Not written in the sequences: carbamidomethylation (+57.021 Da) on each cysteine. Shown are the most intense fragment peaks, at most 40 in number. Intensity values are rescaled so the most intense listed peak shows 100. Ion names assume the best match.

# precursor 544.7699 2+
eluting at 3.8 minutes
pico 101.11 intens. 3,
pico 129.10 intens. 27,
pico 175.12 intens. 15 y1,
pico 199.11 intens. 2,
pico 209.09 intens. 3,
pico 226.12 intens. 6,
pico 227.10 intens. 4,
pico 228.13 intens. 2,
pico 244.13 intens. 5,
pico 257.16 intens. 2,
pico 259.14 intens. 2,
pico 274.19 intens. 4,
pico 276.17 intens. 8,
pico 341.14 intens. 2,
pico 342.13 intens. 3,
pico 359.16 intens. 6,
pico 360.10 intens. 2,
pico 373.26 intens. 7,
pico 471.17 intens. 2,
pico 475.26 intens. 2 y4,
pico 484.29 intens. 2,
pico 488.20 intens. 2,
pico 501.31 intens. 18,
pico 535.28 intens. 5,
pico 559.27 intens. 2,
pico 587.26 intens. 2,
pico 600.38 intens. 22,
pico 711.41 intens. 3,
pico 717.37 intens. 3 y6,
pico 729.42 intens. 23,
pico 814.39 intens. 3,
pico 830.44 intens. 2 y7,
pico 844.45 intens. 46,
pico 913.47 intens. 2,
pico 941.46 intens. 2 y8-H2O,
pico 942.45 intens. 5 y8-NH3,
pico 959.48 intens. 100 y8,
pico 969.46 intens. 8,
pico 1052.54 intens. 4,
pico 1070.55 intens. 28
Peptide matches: {"EELNQSVNR": 0.70, "EEEDRGVVR": 0.10}
More than one sequence is compatible with the scan.
Measured neutral mass: 1087.525 Da

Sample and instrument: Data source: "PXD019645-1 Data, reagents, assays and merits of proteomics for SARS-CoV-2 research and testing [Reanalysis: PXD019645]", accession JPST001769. Proteins were subjected to digestion with trypsin. Acquired on Orbitrap Fusion Lumos.